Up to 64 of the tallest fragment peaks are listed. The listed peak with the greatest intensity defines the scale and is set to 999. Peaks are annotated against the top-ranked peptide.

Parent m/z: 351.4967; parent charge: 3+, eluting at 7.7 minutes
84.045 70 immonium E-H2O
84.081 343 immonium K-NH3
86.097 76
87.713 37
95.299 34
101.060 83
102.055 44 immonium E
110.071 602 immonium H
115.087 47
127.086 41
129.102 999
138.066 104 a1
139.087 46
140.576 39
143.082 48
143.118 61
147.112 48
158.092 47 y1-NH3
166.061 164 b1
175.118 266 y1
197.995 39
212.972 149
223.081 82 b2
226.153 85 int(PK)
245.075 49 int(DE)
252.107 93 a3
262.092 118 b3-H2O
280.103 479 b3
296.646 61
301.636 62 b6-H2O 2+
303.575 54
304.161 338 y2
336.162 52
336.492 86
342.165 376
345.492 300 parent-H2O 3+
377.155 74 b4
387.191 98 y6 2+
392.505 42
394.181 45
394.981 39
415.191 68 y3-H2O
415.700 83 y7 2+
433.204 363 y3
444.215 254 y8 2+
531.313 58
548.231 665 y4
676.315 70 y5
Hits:
1. [+27.9949]-HGGPKDEER (confidence 90%)
Modified residues: formylation on the N-terminus
Elemental formula: C42H65N15O17
Calculated mass: 1051.4683 Da
Bond coverage: 8 of 8
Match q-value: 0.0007
Precursor neutral mass: 1051.468 Da
Order not shown by the fragments: none

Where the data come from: The origin of the sample is Bos taurus. Experimental condition: strain: German Holstein; material: kidney cortex and medulla; medium: total mixed ration, 15% crude protein. For digestion, trypsin was used. Spectra from Q Exactive HF.